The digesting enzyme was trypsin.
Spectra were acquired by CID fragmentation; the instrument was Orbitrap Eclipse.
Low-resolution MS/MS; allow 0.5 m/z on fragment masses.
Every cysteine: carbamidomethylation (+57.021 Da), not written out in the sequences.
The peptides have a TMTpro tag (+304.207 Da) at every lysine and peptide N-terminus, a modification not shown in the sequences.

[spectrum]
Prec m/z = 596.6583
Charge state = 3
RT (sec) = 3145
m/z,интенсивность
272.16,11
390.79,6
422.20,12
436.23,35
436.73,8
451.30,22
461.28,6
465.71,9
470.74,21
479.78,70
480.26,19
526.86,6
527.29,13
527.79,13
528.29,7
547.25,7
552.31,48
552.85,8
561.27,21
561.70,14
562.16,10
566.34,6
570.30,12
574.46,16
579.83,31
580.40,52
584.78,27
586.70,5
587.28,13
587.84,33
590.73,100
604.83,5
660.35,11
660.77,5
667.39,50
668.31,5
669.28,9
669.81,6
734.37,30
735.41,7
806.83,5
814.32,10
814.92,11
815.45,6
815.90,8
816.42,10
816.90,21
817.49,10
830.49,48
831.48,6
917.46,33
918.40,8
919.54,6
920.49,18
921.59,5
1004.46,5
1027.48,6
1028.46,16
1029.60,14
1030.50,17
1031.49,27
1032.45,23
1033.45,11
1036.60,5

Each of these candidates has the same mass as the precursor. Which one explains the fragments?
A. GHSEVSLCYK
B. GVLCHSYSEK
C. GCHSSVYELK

B
The b and y ion matches total 5 for A, 14 for B and 2 for C.

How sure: secure, 99%
Annotated peaks: 451.30 is y1; 580.40 is y2; 667.39 is y3; 830.49 is y4; 917.46 is y5; 527.79 is y6 2+; 461.28 is b2; 574.46 is b3; 734.37 is b4; 436.23 is b5 2+; 479.78 is b6 2+; 561.27 is b7 2+; 604.83 is b8 2+; 669.28 is b9 2+; 1036.60 is y6-H2O; 552.31 is b7-H2O 2+; 660.35 is b9-H2O 2+; 590.73 is precursor-H2O 3+; 668.31 is y3 isotope; 735.41 is b4 isotope; 831.48 is y4 isotope; 918.40 is y5 isotope